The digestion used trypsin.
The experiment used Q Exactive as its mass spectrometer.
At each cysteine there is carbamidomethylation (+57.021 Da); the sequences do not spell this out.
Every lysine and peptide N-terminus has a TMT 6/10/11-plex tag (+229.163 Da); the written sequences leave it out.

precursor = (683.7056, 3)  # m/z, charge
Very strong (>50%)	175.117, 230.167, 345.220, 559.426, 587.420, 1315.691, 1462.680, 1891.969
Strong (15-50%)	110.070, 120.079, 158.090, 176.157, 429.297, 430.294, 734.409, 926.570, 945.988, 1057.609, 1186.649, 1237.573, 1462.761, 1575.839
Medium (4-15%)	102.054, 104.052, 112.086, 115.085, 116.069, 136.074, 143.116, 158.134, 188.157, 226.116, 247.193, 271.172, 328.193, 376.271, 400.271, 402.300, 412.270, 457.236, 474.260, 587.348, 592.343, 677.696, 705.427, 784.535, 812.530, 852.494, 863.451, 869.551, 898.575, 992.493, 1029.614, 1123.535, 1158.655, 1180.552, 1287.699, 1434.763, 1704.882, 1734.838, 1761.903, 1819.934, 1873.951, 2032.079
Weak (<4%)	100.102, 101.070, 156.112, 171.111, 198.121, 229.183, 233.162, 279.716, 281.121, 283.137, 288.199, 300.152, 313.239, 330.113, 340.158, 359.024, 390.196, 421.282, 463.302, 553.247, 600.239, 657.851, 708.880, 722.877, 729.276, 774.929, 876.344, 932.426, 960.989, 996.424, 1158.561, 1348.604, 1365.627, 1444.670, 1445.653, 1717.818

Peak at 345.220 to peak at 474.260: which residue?
The gap equals 129.040 and corresponds to glutamate (E), which has a residue mass of 129.043.

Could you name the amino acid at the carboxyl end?
Arginine, written R.

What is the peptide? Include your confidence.
KPQGGMEEFIEGLR (99%)

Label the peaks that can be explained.
101.070 = Q immonium | 102.054 = E immonium | 104.052 = M immonium | 112.086 = R-NH3 immonium | 120.079 = F immonium | 143.116 = internal GL-CO | 158.090 = y1-NH3 | 171.111 = internal GL | 175.117 = y1 | 198.121 = internal PQ-CO | 226.116 = internal PQ | 230.167 = cleaved tag | 271.172 = y2-NH3 | 283.137 = internal PQG | 288.199 = y2 | 300.152 = internal IEG | 328.193 = y3-NH3 | 340.158 = internal PQGG | 345.220 = y3 | 390.196 = internal EFI | 457.236 = y4-NH3 | 474.260 = y4 | 559.426 = a1 | 587.348 = y5 | 587.420 = b1 | 600.239 = internal PQGGME | 677.696 = parent-H2O+++ | 722.877 = b9-H2O++ | 734.409 = y6 | 784.535 = a3 | 812.530 = b3 | 863.451 = y7 | 869.551 = b4 | 898.575 = a5 | 926.570 = b5 | 992.493 = y8 | 1029.614 = a6 | 1057.609 = b6 | 1123.535 = y9 | 1158.655 = a7 | 1180.552 = y10 | 1186.649 = b7 | 1237.573 = y11 | 1287.699 = a8 | 1315.691 = b8 | 1348.604 = y12-NH3 | 1365.627 = y12 | 1434.763 = a9 | 1444.670 = y13-H2O | 1445.653 = y13-NH3 | 1462.680 = y13 | 1462.761 = b9 | 1575.839 = b10 | 1704.882 = b11 | 1761.903 = b12

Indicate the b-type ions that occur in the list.
b1, b3, b4, b5, b6, b7, b8, b9, b10, b11 and b12.

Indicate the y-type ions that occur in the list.
y1, y2, y3, y4, y5, y6, y7, y8, y9, y10, y11, y12 and y13.

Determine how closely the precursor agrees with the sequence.
The calculated m/z comes out at 683.7116, for an error of -8.8 ppm.

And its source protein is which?
EF-hand domain-containing protein (NEMVEDRAFT_v1g160631, A7RMQ1), residues 75 to 88.